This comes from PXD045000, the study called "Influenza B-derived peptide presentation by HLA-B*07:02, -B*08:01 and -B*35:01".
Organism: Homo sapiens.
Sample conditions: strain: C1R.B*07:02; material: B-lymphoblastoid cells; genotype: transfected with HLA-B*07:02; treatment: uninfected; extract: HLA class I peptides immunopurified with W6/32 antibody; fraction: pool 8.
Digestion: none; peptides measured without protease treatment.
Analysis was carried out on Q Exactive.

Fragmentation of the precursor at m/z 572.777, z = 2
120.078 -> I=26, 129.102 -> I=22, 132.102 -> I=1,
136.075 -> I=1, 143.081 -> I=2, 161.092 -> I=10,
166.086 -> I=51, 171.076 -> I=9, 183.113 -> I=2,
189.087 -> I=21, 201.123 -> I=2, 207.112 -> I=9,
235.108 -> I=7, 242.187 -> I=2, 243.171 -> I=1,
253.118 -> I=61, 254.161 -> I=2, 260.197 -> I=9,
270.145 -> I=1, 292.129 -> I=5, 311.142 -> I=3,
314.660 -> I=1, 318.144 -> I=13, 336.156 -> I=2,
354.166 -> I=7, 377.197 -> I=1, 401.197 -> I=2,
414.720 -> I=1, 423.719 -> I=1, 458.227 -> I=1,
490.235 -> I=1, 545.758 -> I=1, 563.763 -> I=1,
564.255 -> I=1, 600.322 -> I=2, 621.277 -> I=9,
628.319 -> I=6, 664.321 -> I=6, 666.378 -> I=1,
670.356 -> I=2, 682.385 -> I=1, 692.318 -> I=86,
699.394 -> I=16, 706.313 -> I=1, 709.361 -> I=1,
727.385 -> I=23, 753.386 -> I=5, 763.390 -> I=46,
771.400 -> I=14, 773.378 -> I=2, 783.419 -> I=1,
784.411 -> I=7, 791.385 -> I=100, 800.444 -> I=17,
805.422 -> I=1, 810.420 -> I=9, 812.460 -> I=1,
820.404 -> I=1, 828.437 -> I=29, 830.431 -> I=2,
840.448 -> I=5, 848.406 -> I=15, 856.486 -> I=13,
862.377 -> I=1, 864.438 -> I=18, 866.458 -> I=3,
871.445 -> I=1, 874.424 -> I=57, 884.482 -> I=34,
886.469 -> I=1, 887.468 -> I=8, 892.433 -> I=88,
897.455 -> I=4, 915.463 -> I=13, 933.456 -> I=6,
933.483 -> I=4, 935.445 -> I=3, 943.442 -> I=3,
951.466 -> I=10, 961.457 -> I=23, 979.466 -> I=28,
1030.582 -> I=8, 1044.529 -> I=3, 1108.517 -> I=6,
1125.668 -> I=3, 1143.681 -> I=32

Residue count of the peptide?
10 residues in total.

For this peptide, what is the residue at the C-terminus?
Phenylalanine, F.

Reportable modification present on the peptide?
Yes, the peptide carries oxidation on M3.

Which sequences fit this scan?
RPM[+15.9949]YGAVTSF, probability 99%

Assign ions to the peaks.
y1+ +F 166.09
y2+ +S 253.12
y3+ +T 354.17
b2+ +RP 254.16
b3+ +M[+15.9949] 401.20
b4+ +Y 564.26
b5+ +G 621.28
b5++ 311.14
b6+ +A 692.32
b7+ +V 791.39
b8+ +T 892.43
b9+ +S 979.47
b9++ 490.24
y2-H2O+ 235.11
y3-H2O+ 336.16
b6-CH4SO+ 628.32
b7-CH4SO+ 727.39
b7-H2O+ 773.38
b8-CH4SO+ 828.44
b8-H2O+ 874.42
b9-CH4SO+ 915.46
b9-H2O+ 961.46
a6+ 664.32
a7+ 763.39
a8+ 864.44
a9+ 951.47
precursor-H2O++ 563.76
internal TS-CO 161.09
internal TS-H2O 171.08
internal VT-H2O 183.11
internal TS 189.09
internal VT 201.12
internal YGA 292.13
imm. F 120.08
imm. Y 136.08

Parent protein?
F-box only protein 4 (FBXO4, Q9UKT5), residues 158 to 167.

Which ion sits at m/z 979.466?
The peak at m/z 979.466 is b9+: the first 9 residues (RPMYGAVTS), charge 1+.